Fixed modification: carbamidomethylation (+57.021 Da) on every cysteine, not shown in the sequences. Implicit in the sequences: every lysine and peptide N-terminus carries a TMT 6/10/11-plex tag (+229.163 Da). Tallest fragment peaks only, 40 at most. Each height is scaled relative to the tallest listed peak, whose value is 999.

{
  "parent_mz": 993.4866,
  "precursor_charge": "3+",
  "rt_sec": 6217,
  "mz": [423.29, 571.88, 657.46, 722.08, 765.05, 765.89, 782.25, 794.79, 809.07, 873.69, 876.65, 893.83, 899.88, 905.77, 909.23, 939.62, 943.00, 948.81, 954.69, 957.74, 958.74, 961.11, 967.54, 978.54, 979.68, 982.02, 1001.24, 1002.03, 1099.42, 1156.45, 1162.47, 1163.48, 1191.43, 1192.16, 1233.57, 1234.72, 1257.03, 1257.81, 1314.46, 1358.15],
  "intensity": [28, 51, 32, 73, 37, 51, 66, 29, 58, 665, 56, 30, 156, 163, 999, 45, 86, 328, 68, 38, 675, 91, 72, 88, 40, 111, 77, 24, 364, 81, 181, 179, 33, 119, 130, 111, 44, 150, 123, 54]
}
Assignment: EKEPAEGNESSEAPSPVNAMNSFV
Confidence: 99%
PTMs: only the fixed ones; Formula: C121[13C]8H202N30[15N]2O46S; Error: -0.0 ppm; Bonds covered: 14 of 23; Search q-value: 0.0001; From protein: Neuronal cell adhesion molecule (Nrcam, Q810U4); Residues: 1233-1256; Neutral mass: 2977.438 Da
Assigned peaks: [(423.29, "b3^2"), (571.88, "b6^2"), (657.46, "b8^2"), (722.08, "b9^2"), (782.25, "y7"), (809.07, "b11^2"), (873.69, "b12^2"), (899.88, "b13-H2O^2"), (909.23, "b13^2"), (948.81, "b14-H2O^2 or b14-NH3^2"), (957.74, "b14^2"), (978.54, "y9"), (979.68, "y9 isotope"), (1001.24, "b15^2"), (1099.42, "b17^2"), (1156.45, "b18^2"), (1162.47, "y11"), (1191.43, "b19^2"), (1233.57, "y12"), (1234.72, "y12 isotope"), (1257.03, "b20^2"), (1314.46, "b21^2")]

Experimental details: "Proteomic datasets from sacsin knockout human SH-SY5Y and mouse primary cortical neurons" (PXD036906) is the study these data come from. Biological source: Mus musculus. Proteolysis: trypsin. Fragmentation | CID. The fragment scans are low resolution (about ±0.5 m/z).